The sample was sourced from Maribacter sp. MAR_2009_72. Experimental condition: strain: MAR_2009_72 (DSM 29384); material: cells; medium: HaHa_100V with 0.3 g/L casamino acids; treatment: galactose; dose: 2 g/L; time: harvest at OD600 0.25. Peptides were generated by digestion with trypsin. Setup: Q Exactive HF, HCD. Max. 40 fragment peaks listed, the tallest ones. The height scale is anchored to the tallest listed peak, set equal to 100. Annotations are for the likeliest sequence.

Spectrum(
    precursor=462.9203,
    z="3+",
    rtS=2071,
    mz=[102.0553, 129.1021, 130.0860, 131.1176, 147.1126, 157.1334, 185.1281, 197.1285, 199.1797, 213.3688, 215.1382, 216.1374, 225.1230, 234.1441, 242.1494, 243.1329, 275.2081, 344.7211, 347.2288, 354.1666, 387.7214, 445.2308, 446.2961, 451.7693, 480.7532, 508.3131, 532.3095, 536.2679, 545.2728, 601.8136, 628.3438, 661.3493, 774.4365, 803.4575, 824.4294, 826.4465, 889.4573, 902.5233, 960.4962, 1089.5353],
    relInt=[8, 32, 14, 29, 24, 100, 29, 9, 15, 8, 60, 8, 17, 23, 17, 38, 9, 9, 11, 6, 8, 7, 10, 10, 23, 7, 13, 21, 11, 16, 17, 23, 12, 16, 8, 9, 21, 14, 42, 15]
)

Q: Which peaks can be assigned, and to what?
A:
* 147.11 = y1 +K
* 275.21 = y2 +K
* 532.31 = y4 +EQ
* 661.35 = y5 +E
* 774.44 = y6 +I
* 387.72 = y6^2
* 889.46 = y7 +D
* 445.23 = y7^2
* 960.50 = y8 +A
* 480.75 = y8^2
* 1089.54 = y9 +E
* 545.27 = y9^2
* 601.81 = y10^2 +I
* 185.13 = b2 +AL
* 129.10 = y1-H2O
* 130.09 = y1-NH3
* 536.27 = y9-H2O^2
* 157.13 = a2
* 215.14 = internal-IE-CO
* 225.12 = internal-IE-H2O
* 243.13 = internal-IE
* 102.06 = imm. E

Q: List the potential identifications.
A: ALIEADIEEQKK (prob. 99%)
Likely interfering peptide: LQELVDNKVISK (3+), giving y2 234.14, b2 242.15, y3 347.23, y4 446.30, y7 803.46, y8 902.52